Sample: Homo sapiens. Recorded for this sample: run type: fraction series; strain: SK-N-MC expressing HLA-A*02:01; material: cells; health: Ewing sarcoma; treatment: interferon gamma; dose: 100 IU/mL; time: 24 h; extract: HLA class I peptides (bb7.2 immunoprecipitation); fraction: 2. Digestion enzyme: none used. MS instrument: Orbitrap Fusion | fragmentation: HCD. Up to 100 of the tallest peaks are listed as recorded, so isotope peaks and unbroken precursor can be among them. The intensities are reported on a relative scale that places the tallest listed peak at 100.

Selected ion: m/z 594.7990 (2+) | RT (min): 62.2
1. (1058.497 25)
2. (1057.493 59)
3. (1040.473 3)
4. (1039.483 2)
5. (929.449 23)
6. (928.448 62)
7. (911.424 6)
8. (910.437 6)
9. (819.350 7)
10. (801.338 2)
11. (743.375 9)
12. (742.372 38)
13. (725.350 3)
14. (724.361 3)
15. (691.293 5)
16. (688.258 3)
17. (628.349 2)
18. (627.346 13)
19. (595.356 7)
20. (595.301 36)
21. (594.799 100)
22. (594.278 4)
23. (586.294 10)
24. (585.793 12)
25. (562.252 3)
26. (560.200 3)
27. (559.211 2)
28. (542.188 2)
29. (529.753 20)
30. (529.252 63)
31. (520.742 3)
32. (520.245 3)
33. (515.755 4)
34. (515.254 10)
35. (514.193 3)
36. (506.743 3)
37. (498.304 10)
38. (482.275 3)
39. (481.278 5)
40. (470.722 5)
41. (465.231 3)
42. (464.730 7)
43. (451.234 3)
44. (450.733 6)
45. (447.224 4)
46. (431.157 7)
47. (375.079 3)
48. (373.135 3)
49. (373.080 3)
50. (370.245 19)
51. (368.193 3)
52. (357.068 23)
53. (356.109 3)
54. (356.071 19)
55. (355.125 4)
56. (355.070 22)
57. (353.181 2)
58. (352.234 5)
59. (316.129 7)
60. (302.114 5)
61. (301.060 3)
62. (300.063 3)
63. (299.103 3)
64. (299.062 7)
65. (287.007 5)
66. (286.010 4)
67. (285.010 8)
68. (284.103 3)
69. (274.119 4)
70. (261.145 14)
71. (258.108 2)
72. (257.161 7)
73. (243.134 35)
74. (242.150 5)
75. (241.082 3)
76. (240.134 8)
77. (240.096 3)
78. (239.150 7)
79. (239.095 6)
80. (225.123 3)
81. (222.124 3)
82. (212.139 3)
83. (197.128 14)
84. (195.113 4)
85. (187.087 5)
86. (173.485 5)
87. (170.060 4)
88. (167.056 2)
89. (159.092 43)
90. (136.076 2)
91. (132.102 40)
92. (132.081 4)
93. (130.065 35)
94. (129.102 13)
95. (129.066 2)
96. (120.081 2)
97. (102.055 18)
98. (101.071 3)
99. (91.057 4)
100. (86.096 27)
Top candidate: KQIQEDWEL
Chance of being right: 99%
Other candidates: none found
Formula: C53H81N13O18
Bonds covered: 7 of 8
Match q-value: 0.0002
Protein: Rab5 GDP/GTP exchange factor (RABGEF1, Q9UJ41)
Organism: Homo sapiens
Order not fixed by the main ion series: K1-Q2
What each peak is: imm. L/I = 86.10, imm. Q = 101.07, imm. E = 102.06, y1 = 132.10, imm. W = 159.09, b2-H2O = 239.15, int(QE-H2O) = 240.10, b2-NH3 = 240.13, int(QI) = 242.15, y2-H2O = 243.13, b2 = 257.16, int(QE) = 258.11, y2 = 261.15, int(DW-CO) = 274.12, int(DW) = 302.11, int(WE) = 316.13, b3-H2O = 352.23, int(QED-H2O) = 355.13, b3 = 370.25, int(QED) = 373.14, int(EDW) = 431.16, y3 = 447.22, b7²⁺ = 464.73, b7²⁺+i = 465.23, b4-NH3 = 481.28, b4 = 498.30, b8-H2O²⁺ = 520.25, b8-NH3²⁺ = 520.74, b8²⁺ = 529.25, b8²⁺+i = 529.75, int(QEDW) = 559.21, int(EDWE) = 560.20, y4 = 562.25, precursor-H2O²⁺ = 585.79, precursor-H2O²⁺+i = 586.29, precursor²⁺ = 594.80, precursor²⁺+i = 595.30, b5 = 627.35, b5+i = 628.35, y5 = 691.29, b6-H2O = 724.36, b6-NH3 = 725.35, b6 = 742.37, b6+i = 743.38, y6-H2O = 801.34, y6 = 819.35, b7-H2O = 910.44, b7-NH3 = 911.42, b7 = 928.45, b7+i = 929.45, b8-H2O = 1039.48, b8-NH3 = 1040.47, b8 = 1057.49, b8+i = 1058.50